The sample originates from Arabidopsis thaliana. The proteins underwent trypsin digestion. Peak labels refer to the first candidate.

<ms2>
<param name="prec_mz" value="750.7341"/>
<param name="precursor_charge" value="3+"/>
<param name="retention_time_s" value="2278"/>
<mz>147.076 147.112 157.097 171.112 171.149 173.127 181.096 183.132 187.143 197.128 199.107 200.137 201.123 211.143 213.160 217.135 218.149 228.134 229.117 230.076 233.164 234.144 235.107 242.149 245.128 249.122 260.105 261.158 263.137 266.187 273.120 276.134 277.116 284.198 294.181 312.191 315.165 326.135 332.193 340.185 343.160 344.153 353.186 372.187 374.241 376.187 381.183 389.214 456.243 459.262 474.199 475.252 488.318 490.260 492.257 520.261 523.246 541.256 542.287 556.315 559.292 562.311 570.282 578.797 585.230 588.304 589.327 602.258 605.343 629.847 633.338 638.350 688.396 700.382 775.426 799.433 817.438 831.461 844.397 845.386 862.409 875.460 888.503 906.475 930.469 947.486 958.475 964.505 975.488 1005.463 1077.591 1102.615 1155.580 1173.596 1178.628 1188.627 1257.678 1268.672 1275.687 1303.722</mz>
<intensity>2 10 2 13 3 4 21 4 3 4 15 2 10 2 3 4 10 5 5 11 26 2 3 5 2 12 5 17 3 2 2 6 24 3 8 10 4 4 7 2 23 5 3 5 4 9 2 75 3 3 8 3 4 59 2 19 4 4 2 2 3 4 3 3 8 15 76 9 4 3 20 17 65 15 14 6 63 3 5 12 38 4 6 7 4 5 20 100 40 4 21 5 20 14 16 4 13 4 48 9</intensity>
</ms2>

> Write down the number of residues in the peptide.
Peptide length = 20 residues.

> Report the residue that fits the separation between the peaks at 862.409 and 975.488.
Gap 113.079: leucine or isoleucine (L/I), residue mass 113.084.

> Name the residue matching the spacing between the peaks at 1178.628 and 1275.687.
A difference of 97.059 is observed; it matches proline (P), residue mass 97.053.

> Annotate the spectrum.
y9: 964.505
y6: 589.327
b3: 389.214
y7: 688.396
y8: 817.438
y5: 490.260
y12: 1275.687
b8: 975.488
b7: 862.409
a2: 233.164
internal FE: 277.116
internal IND: 343.160
internal PT-18: 181.096
y10: 1077.591
b10-18: 1155.580
b5: 633.338
b8-17: 958.475
b4: 520.261
y12(2+): 638.350
b2: 261.158
y11: 1178.628
internal PT: 199.107
internal PTIFE: 588.304
b10: 1173.596
internal PT-28: 171.112
y12-18: 1257.678
internal FE-28: 249.122
b7-17: 845.386
internal ND: 230.076
y1: 147.112
internal LPT: 312.191
y2-17: 201.123
y2: 218.149
internal FEV: 376.187
internal LPT-18: 294.181
internal MIND: 474.199
y3: 332.193
y8-18: 799.433
internal FQ: 276.134
internal DL: 229.117
b3-17: 372.187
internal QM: 260.105
b7-18: 844.397
internal IN: 228.134
internal TGNA: 344.153
y9-17: 947.486
b11-18: 1268.672
a5: 605.343
y3-17: 315.165
internal MI-28: 217.135
internal FEVV: 475.252
internal INDL: 456.243
internal MI: 245.128
y2-18: 200.137
internal LP: 211.143
internal TGN: 273.120

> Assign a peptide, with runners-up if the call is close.
LFQMINDLPTIFEVVTGNAK
Assignment confidence: very high
Not ruled out: -

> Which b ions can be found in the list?
b2, b3, b4, b5, b7, b8 and b10.